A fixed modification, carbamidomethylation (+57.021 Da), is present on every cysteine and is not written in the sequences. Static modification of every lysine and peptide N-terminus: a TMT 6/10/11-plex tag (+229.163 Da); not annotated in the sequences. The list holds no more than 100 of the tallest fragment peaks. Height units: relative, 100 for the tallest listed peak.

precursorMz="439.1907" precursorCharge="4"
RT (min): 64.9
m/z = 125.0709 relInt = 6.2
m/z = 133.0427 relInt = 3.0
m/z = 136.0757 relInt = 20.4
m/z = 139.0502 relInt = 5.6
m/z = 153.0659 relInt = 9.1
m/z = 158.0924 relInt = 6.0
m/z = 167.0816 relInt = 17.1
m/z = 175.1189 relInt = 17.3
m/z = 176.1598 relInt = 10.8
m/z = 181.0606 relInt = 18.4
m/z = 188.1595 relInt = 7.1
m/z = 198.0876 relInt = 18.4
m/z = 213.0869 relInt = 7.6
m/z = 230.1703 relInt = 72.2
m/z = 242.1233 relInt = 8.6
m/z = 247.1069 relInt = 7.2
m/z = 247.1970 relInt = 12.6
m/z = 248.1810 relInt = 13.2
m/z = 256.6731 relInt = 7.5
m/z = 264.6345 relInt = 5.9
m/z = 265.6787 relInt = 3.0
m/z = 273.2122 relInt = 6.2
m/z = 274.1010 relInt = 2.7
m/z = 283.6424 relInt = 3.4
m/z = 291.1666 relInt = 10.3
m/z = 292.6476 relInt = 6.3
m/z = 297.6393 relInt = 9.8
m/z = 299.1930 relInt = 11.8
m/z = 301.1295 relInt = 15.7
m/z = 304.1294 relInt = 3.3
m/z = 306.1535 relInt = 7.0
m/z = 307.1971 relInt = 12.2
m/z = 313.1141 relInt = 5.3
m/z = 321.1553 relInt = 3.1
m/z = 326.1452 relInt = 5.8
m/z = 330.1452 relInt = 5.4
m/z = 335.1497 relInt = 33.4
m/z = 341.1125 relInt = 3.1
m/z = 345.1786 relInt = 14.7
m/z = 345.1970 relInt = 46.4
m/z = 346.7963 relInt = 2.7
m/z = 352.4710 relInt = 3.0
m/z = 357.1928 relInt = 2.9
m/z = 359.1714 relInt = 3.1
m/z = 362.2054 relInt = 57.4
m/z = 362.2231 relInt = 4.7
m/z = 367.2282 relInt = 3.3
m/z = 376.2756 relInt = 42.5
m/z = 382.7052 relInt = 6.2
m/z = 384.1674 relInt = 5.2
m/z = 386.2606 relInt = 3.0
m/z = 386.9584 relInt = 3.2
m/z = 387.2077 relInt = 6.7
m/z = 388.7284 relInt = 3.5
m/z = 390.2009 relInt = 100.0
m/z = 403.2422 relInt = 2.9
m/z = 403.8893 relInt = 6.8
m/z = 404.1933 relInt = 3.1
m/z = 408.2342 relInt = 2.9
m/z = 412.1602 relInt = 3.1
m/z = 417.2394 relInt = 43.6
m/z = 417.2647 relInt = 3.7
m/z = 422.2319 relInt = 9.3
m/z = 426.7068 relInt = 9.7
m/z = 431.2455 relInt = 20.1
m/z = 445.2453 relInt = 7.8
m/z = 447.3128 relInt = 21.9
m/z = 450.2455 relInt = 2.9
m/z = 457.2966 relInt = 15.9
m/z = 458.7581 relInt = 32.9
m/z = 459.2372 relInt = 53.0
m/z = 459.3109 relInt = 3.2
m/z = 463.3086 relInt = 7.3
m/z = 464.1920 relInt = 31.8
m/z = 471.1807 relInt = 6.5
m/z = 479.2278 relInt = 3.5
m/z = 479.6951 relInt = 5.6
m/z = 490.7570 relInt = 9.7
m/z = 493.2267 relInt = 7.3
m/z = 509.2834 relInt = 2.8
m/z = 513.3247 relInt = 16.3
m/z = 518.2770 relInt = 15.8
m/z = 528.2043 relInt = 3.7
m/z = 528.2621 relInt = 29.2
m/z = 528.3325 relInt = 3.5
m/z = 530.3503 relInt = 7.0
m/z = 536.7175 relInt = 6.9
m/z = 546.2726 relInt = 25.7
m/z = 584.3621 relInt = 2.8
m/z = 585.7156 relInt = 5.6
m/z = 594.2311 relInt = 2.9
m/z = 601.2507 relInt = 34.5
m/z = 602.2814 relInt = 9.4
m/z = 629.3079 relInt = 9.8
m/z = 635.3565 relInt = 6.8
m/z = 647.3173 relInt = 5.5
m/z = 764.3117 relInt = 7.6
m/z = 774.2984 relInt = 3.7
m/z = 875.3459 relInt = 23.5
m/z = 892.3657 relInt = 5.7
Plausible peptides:
- CPNNM[+15.9949]QYHECR (confidence 0.99)
Modified residues: oxidation on M5
Monoisotopic mass: 1752.7333 Da
Precursor error: +0.2 ppm
Intensity explained: 34%
Protein match: Mucin-5AC (MUC5AC, P98088)
Precursor neutral mass: 1752.734 Da
Interpreted peaks:
175.1189 y1
335.1497 y2
464.1920 y3
601.2507 y4
301.1295 y4^2+
764.3117 y5
892.3657 y6
390.2009 b1
158.0924 y1-NH3
875.3459 y6-NH3
362.2054 a1
326.1452 int. PNN
133.0427 immonium C(cam)
136.0757 immonium Y
230.1703 whole tag

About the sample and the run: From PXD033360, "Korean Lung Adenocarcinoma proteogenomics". Origin (species): Homo sapiens. Protease used: trypsin. Instrument: Q Exactive, HCD.